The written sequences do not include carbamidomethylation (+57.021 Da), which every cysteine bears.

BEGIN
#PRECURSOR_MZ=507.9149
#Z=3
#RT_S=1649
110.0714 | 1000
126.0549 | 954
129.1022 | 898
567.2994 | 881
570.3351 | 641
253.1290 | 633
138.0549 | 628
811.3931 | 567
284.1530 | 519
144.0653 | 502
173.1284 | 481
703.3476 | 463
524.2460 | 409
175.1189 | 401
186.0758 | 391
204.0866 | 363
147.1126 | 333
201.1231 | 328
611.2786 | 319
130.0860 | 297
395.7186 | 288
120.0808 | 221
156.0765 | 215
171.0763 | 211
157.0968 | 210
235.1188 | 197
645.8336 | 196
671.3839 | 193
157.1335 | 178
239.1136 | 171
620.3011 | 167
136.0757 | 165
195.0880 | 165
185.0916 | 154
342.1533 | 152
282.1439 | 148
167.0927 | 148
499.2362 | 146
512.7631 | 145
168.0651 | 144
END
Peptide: ESPPSPGTTTPGHTR, 0.60
Peak labels: 110.0714 -> immonium H; 175.1189 -> y1; 282.1439 -> internal SPP; 284.1530 -> y5(2+); 512.7631 -> y10(2+); 567.2994 -> y5

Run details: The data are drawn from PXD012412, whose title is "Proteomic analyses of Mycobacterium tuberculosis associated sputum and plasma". Species in the dataset: Mycobacterium tuberculosis and Homo sapiens. Sample details: extract: FASP tryptic digest. Digestion enzyme: trypsin. The peptide ions were fragmented by HCD; the mass spectrometer was Q Exactive.